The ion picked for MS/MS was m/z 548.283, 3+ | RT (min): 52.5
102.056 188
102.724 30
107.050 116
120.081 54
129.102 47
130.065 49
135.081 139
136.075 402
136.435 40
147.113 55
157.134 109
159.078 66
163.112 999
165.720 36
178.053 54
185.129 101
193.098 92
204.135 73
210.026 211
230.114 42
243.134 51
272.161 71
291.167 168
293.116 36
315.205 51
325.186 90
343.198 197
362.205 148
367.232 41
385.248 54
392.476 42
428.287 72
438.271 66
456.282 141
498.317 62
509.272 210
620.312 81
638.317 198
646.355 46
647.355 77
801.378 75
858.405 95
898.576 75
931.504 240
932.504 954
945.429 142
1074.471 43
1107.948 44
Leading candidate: IASAILESGYEFASGK
ID confidence: 99%
Modifications: none | Molecular formula: C74H115N17O25 | Calculated monoisotopic mass: 1641.8250 Da | Explained intensity: 45% | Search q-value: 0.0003 | Precursor neutral mass: 1641.827 Da | Order taken from the database: I1-A2
Marked peaks:
102.06  imm. E
120.08  imm. F
129.10  y1-18
136.08  imm. Y
147.11  y1
157.13  a2
185.13  b2
204.14  y2
230.11  int(ASA)
272.16  b3
291.17  y3
315.21  a4
325.19  b4-18
343.20  b4
362.21  y4
385.25  int(SAIL)
428.29  a5
438.27  b5-18
456.28  b5
509.27  y5
638.32  y6
801.38  y7
858.41  y8
945.43  y9
1074.47  y10

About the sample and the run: Enzyme used for proteolysis: trypsin. Fragment spectra were generated by HCD and measured on Q Exactive.